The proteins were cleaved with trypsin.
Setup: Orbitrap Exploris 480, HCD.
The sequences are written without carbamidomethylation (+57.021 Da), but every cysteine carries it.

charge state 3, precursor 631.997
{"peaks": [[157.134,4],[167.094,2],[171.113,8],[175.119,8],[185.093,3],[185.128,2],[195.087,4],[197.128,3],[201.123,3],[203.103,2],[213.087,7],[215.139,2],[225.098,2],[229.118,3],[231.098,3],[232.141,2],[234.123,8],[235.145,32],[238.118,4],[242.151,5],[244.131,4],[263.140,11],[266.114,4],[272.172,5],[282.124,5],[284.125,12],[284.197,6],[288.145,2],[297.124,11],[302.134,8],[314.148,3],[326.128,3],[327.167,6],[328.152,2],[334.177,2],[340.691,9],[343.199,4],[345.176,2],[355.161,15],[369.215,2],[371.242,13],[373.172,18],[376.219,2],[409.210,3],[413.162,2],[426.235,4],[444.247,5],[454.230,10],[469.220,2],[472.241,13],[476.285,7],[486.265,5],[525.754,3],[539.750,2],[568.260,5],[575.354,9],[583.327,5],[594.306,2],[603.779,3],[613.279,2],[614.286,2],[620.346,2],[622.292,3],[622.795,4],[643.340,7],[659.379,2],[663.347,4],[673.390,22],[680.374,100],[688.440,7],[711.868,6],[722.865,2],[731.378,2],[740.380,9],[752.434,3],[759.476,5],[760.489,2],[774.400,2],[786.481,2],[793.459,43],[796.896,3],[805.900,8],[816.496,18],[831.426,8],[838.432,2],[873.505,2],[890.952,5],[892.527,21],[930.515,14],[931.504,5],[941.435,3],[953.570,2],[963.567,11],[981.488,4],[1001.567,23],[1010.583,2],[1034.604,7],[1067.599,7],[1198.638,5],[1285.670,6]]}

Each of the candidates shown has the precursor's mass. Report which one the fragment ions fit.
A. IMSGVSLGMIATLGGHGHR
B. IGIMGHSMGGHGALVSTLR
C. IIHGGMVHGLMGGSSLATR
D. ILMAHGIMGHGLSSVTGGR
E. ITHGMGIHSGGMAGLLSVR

IGIMGHSMGGHGALVSTLR, candidate B. Matching the b and y ions to the spectrum gives 2 for A, 21 for B, 5 for C, 4 for D and 3 for E.

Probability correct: 0.99
Ions assigned:
171.113,b2
175.119,y1
242.151,int(GAL)
284.197,b3
326.128,int(MGH)
371.242,y3-H2O
413.162,int(MGHS)
476.285,y4
539.750,b11^2+
568.260,b12^2+
575.354,y5
594.306,y18^3+
603.779,b13^2+
643.340,y13^2+
688.440,y6
711.868,y14^2+
731.378,y15-H2O^2+
740.380,y15^2+
759.476,y7
796.896,y16-H2O^2+
805.900,y16^2+
816.496,y8
890.952,y18^2+
941.435,b10
1010.583,y10
1067.599,y11
1198.638,y12
1285.670,y13
Looks chimeric with: ETAAVIPPDVPR (2+), giving b2 231.098, y2 272.172, b3 302.134, b4 373.172, b5 472.241, y4 486.265, y6 680.374, y7 793.459, y8 892.527, y9 963.567, y10 1034.604